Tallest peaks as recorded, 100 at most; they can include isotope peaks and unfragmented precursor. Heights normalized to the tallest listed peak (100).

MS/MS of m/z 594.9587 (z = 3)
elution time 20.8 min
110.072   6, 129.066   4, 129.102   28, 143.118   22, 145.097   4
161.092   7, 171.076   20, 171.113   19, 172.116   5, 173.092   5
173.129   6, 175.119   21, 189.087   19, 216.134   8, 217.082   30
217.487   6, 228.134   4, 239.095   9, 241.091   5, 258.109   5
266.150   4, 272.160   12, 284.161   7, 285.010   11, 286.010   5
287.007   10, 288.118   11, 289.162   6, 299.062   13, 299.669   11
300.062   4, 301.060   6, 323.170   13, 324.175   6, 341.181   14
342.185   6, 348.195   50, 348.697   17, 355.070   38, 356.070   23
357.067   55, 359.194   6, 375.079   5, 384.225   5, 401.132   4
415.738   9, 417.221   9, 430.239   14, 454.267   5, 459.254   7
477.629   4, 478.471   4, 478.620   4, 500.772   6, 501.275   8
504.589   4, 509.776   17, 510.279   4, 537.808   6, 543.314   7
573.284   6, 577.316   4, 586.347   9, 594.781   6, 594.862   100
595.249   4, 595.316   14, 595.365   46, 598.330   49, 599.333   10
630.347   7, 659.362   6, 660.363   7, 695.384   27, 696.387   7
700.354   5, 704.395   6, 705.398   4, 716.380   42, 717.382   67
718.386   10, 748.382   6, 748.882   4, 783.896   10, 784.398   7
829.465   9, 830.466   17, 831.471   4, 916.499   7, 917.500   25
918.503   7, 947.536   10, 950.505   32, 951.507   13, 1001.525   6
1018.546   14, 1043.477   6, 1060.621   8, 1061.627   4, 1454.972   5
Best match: TDASNESKPSAPPAPSAR (prob. 99%)
Modified residues: none | Chemical formula: C73H119N23O29 | Calculated mass: 1781.8544 Da | Precursor mass error: -0.1 ppm | Explained intensity: 27% | Species: Phaffia rhodozyma | Neutral mass: 1781.854 Da
What each peak is: y1 = 175.119; a2 = 189.087; b2 = 217.082; int(APP) = 266.150; b3 = 288.118; y6(2+) = 299.669; y7(2+) = 348.195; y7(2+) iso1 = 348.697; int(KPSA) = 384.225; y4 = 430.239; y5 = 501.275; y6 = 598.330; y6 iso1 = 599.333; y7 = 695.384; y7 iso1 = 696.387; y15(2+) = 748.382; y15(2+) iso1 = 748.882; y16(2+) = 783.896; y16(2+) iso1 = 784.398; y10 = 950.505; y10 iso1 = 951.507

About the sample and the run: Organism(s): Phaffia rhodozyma. Sample details: strain: CBS 6938; genotype: wild type; material: cells; time: 12 h culture; extract: K-ε-GG ubiquitin remnant peptide enrichment. Digest: trypsin. Fragmentation by HCD; spectra measured on Q Exactive HF-X.